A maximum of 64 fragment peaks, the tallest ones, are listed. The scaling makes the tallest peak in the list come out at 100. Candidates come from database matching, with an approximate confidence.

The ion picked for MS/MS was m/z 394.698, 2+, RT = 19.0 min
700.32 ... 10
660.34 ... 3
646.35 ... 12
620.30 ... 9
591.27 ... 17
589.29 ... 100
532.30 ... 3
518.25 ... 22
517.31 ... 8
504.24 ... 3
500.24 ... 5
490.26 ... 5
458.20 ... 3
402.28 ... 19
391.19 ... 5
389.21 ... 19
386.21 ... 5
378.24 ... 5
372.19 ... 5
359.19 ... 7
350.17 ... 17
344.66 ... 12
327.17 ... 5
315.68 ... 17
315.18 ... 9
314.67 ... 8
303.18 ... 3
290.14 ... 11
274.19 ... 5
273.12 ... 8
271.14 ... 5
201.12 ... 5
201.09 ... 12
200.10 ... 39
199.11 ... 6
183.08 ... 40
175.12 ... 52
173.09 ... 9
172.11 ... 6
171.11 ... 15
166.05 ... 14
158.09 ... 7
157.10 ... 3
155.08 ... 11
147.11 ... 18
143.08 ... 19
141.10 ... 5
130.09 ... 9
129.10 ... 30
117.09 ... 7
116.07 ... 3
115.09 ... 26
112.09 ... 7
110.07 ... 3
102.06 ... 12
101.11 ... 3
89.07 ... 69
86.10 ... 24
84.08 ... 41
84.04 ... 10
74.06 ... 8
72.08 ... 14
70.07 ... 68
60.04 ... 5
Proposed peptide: AQAEVDR - 80%; else anything else - 20%
Peak labels:
589.29,y5
175.12,y1
183.08,b2-NH3
200.10,b2
518.25,y4
389.21,y3
350.17,y6-H2O++
72.08,imm(V)
102.06,imm(E)
290.14,y2
84.04,imm(E-H2O)
273.12,y2-NH3
112.09,imm(R-NH3)
158.09,y1-NH3
172.11,a2
271.14,b3
500.24,y4-H2O
372.19,y3-NH3

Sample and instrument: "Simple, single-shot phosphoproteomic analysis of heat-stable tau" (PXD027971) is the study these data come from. Organisms in this study: Macaca mulatta and Rattus norvegicus. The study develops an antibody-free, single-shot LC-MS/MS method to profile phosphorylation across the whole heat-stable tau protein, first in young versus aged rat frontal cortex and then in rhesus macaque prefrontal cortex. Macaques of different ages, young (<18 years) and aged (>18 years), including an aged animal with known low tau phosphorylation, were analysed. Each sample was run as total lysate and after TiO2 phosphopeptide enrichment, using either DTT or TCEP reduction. Protease used: trypsin. The data come from Q Exactive.